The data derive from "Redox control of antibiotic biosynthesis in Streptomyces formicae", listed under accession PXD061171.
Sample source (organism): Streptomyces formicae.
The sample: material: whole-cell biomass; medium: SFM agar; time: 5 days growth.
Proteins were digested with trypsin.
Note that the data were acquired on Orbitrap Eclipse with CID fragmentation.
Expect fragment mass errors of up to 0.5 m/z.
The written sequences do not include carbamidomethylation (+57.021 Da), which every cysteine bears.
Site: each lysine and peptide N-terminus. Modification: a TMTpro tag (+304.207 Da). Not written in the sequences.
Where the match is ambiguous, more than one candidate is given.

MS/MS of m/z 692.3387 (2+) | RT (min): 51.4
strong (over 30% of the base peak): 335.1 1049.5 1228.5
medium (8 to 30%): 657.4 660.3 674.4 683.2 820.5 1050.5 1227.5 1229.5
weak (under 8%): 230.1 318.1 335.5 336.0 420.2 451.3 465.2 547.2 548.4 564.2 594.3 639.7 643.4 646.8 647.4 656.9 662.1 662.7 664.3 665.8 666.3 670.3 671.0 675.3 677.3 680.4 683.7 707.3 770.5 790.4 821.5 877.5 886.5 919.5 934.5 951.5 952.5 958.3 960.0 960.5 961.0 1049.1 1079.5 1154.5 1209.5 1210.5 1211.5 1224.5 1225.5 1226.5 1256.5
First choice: CEIIGGDCR
ID confidence: high, 99%
Not ruled out: none
Modified residues: only the fixed ones | Molecular formula: C49[13C]7H95N15[15N]2O19S2 | Theoretical neutral mass: 1382.6607 Da | Matched intensity: 55% | Backbone bonds with an ion: 8 of 8 | Source protein: O-methyltransferase (KY5_6672c, A0A291QIR9) | Residues: 228-236 | Organism: Streptomyces formicae | Precursor neutral mass: 1382.663 Da | Residues whose order the peaks leave open: none
Fragment annotation:
318.1	y(2)-NH3
335.1	y(2)
465.2	b(1)
547.2	y(5)-NH3
564.2	y(5)
594.3	b(2)
660.3	y(6)-NH3
677.3	y(6)
683.2	precursor-H2O++
707.3	b(3)
790.4	y(7)
820.5	b(4)
821.5	b(4) isotope
877.5	b(5)
919.5	y(8)
934.5	b(6)
1049.5	b(7)
1050.5	b(7) isotope
1209.5	b(8)
1210.5	b(8) isotope